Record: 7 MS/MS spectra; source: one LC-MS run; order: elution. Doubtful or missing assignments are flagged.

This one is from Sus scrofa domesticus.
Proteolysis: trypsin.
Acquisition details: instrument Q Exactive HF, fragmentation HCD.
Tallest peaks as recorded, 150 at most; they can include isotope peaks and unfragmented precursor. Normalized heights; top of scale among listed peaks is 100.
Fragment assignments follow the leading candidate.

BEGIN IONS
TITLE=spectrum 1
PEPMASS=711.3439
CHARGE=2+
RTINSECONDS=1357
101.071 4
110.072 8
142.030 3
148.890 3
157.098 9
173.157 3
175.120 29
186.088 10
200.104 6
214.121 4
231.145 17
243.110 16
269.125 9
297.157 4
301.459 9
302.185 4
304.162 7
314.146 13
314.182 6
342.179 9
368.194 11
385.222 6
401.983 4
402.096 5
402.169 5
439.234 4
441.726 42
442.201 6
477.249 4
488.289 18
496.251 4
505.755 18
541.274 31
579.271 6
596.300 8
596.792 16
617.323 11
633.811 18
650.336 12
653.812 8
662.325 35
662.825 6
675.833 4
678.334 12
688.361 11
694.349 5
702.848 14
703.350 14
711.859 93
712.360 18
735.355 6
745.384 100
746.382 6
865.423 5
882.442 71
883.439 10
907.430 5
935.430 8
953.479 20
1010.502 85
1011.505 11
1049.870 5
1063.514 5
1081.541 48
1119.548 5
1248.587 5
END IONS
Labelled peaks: 175.12 y1; 304.16 y2; 488.29 y4; 617.32 y5; 688.36 y6; 745.38 y7; 882.44 y8; 441.73 y8(2+); 953.48 y9; 477.25 y9(2+); 1010.50 y10; 505.76 y10(2+); 186.09 b2; 314.15 b3; 865.42 y8-NH3; 101.07 a1; 110.07 Imm-H; 746.38 y7 isotope; 883.44 y8 isotope; 1011.51 y10 isotope
Suggested sequence: QGQPGAHGAEALER with an M+1 precursor, probable, 85%; or another sequence or form, outside chance, 15%
Modified residues: none; Theoretical neutral mass: 1419.6855 Da

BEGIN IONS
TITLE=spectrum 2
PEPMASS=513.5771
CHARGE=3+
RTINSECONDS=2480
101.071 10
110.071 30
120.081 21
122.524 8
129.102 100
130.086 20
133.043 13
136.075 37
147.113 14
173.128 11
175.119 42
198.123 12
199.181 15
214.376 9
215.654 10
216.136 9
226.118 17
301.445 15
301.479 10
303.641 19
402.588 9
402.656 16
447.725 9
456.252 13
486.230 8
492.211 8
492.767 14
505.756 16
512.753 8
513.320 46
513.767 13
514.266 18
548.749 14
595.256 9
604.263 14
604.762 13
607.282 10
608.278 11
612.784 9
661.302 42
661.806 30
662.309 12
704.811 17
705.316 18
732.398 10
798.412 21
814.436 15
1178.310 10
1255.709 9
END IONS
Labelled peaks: 175.12 y1; 303.64 y4(2+); 492.21 y7(2+); 548.75 y8(2+); 612.78 y9(2+); 661.30 y10(2+); 704.81 y11(2+); 216.14 b2; 604.26 y9-NH3(2+); 198.12 b2-H2O; 798.41 b7-H2O; 101.07 Imm-Q; 120.08 Imm-F; 133.04 Imm-C(cam); 604.76 y9-NH3(2+) isotope; 661.81 y10(2+) isotope; 662.31 y10(2+) 2nd isotope; 705.32 y11(2+) isotope
Suggested sequence: KSPQIFDDDRC(cam)R with an M+2 precursor, probable, 90%
Modified residues: carbamidomethylation on C11; Theoretical neutral mass: 1535.7151 Da

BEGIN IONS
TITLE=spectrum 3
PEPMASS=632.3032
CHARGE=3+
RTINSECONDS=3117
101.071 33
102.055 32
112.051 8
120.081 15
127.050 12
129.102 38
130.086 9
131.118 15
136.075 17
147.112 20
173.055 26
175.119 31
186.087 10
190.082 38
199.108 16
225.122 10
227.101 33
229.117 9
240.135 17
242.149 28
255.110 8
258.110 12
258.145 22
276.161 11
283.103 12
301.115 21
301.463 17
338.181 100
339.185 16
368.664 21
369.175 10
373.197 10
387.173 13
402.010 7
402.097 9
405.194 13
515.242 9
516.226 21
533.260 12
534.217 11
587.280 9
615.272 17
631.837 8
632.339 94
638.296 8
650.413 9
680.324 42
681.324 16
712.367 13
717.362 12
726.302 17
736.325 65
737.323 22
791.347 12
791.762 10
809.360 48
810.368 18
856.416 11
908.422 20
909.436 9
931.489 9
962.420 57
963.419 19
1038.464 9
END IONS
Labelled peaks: 147.11 y1; 276.16 y2; 405.19 y3; 533.26 y4; 680.32 y5; 809.36 y6; 908.42 y7; 242.15 b2; 856.42 b8; 129.10 y1-H2O; 130.09 y1-NH3; 258.15 y2-H2O; 515.24 y4-H2O; 516.23 y4-NH3; 791.35 y6-H2O; 225.12 b2-NH3; 736.33 b13-NH3(2+); 301.12 int. DGQ; 534.22 int. EFQE; 101.07 Imm-Q; 102.06 Imm-E; 120.08 Imm-F; 681.32 y5 isotope; 810.37 y6 isotope
Suggested sequence: LQEKGDGQEVEFQEEK with an M+2 precursor, secure, 99%
Modified residues: none; Theoretical neutral mass: 1891.8800 Da

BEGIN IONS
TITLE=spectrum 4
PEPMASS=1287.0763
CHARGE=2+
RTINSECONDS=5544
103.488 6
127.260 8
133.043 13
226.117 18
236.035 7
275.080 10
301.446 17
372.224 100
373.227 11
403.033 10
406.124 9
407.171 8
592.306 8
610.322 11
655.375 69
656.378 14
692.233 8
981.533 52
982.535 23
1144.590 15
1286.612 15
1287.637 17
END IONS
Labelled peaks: 372.22 y3; 655.38 y6; 981.53 y9; 1144.59 y10; 407.17 b3; 226.12 int. QP; 275.08 int. C(cam)N; 610.32 int. PTQPSV; 133.04 Imm-C(cam); 373.23 y3 isotope; 656.38 y6 isotope; 982.54 y9 isotope
Suggested sequence: VFC(cam)NMETGETC(cam)VYPTQPSVPQK with an M+1 precursor, uncertain, 55%; or VFC(cam)N(deam)METGETC(cam)VYPTQPSVPQK, outside chance, 5%; or another sequence or form, uncertain, 40%
A deamidated peptide is hard to tell from a heavier isotope of the unmodified one.

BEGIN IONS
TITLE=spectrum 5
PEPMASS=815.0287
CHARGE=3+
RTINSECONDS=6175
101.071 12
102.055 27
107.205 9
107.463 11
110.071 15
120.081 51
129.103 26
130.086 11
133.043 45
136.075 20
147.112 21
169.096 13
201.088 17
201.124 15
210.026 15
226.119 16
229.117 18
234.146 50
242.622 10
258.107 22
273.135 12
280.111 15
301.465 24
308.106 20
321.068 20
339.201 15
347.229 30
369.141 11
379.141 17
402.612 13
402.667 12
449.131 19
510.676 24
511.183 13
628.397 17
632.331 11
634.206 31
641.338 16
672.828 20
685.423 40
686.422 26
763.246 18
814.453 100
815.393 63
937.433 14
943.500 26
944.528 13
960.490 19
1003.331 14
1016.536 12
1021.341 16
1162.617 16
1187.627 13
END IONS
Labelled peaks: 147.11 y1; 234.15 y2; 347.23 y3; 628.40 y6; 685.42 y7; 943.50 y9; 321.07 b2; 449.13 b3; 634.21 b5; 763.25 b6; 129.10 y1-H2O; 130.09 y1-NH3; 1003.33 b8-NH3; 133.04 a1; 169.10 int. PA; 201.09 int. AE; 201.12 int. IS; 226.12 int. GPA; 229.12 int. EV; 258.11 int. QE; 280.11 int. C(cam)F-CO; 308.11 int. C(cam)F; 339.20 int. GPAL; 379.14 int. C(cam)FA; 101.07 Imm-Q; 102.06 Imm-E; 120.08 Imm-F; 686.42 y7 isotope
Suggested sequence: C(cam)C(cam)QGQEQEVC(cam)FAEEGPALISK with an M+3 precursor, secure, 98%
Modified residues: carbamidomethylation on C1, carbamidomethylation on C2 and carbamidomethylation on C10; Theoretical neutral mass: 2439.0505 Da

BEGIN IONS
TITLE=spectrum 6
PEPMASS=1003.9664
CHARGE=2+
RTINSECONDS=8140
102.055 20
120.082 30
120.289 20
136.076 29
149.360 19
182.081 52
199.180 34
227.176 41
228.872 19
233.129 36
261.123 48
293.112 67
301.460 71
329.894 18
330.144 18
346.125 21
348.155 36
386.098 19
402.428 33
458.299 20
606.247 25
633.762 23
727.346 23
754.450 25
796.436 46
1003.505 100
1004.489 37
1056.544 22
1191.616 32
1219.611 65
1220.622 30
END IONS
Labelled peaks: 182.08 y1; 227.18 b2; 796.44 b7; 1056.54 b9; 1219.61 b10; 293.11 y2-H2O; 199.18 a2; 1191.62 a10; 233.13 int. PY-CO; 261.12 int. PY; 330.14 int. PYS-H2O; 346.13 int. SEE; 348.16 int. PYS; 102.06 Imm-E; 120.08 Imm-F; 136.08 Imm-Y; 1220.62 b10 isotope
Suggested sequence: LLFAVDHPYYPYSEEY with an M+1 precursor, probable, 90%
Modified residues: none; Theoretical neutral mass: 2004.9145 Da

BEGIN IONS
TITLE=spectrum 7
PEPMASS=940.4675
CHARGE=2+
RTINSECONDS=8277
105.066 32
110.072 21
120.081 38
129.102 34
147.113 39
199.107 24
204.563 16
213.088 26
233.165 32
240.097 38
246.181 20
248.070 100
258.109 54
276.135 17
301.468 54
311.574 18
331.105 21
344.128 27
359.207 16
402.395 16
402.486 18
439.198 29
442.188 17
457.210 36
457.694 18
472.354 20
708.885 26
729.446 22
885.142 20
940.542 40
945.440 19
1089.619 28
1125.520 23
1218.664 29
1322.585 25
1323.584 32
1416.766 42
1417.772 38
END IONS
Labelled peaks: 147.11 y1; 246.18 y2; 472.35 y4; 729.45 y6; 1089.62 y9; 1218.66 y10; 1416.77 y12; 708.89 y12(2+); 248.07 b2; 129.10 y1-H2O; 331.11 b3-H2O; 442.19 int. NPTE; 120.08 Imm-F; 1417.77 y12 isotope
Suggested sequence: SC(cam)TNPTENFVQELLVK with an M+1 precursor, secure, 98%
Modified residues: carbamidomethylation on C2; Theoretical neutral mass: 1877.9193 Da